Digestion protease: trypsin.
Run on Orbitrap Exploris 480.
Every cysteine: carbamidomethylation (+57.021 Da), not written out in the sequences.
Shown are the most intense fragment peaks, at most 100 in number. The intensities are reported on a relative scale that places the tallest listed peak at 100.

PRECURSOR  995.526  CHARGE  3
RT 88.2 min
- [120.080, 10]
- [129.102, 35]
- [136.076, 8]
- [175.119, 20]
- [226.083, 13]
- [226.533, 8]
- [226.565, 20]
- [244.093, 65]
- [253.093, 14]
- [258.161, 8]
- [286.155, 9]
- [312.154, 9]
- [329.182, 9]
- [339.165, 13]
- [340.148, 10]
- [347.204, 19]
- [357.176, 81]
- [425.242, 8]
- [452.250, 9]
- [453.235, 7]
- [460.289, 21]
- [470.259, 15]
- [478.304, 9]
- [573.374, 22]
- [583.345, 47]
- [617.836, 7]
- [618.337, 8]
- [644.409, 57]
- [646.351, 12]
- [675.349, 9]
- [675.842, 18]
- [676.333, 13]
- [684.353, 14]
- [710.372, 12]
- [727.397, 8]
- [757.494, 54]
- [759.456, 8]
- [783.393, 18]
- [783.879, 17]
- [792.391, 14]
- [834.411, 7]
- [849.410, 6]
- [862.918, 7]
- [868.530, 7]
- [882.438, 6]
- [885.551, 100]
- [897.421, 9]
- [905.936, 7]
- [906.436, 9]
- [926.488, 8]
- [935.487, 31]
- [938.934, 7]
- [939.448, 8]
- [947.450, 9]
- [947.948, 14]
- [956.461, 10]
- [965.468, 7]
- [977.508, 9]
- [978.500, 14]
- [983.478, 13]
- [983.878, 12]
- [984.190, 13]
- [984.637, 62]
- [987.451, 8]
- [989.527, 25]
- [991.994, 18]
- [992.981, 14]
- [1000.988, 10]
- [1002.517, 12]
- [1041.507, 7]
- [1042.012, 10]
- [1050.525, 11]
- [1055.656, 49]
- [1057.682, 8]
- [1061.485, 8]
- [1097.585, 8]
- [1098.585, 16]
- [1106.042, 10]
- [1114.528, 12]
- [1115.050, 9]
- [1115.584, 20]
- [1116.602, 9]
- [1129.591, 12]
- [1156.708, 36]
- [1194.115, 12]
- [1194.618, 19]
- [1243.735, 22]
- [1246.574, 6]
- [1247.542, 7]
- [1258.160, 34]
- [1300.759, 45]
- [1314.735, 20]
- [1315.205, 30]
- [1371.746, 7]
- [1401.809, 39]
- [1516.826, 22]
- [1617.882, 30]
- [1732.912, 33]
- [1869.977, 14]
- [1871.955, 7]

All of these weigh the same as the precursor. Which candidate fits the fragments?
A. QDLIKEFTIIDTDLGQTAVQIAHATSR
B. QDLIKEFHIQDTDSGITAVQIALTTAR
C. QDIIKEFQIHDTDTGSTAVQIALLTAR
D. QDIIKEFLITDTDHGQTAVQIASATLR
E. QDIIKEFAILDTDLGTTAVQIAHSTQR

C fits best.

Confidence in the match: very strong, 99%
Matched peaks:
ion	m/z
y8	885.551
b3	357.176
b2	244.093
y6	644.409
y7	757.494
y10	1055.656
y13	1300.759
y14	1401.809
y11	1156.708
y23^2	1258.160
y17	1732.912
y18^2	935.487
y16	1617.882
precursor-H2O^3	989.527
y15	1516.826
y5	573.374
y12	1243.735
y4	460.289
y1	175.119
y3	347.204
y22^2 iso1	1194.618
b11-NH3^2	675.842
b13-H2O^2	783.393
b13-NH3^2	783.879
b9-NH3	1098.585
b4	470.259
b11^2	684.353
b13^2	792.391
y18	1869.977
HD internal	253.093
b3-H2O	339.165
b2-H2O	226.083
y21^2	1129.591
b6-NH3	710.372
y22^2	1194.115
b8	1002.517
b19^2	1050.525
b17-H2O^2	956.461
b18^2	1000.988
b19-NH3^2	1042.012
immonium F	120.080
b20-NH3^2	1106.042
b3-NH3	340.148
b4-H2O	452.250
a3	329.182
b11-H2O^2	675.349
b16-NH3^2	906.436
b6	727.397
y18-H2O^2	926.488
b10-H2O^2 iso1	618.337
y8-NH3	868.530
b10-H2O^2	617.836
b15-NH3^2	862.918
b16-H2O^2	905.936
b17^2	965.468
b4-NH3	453.235
b14-NH3^2	834.411
b19-H2O^2	1041.507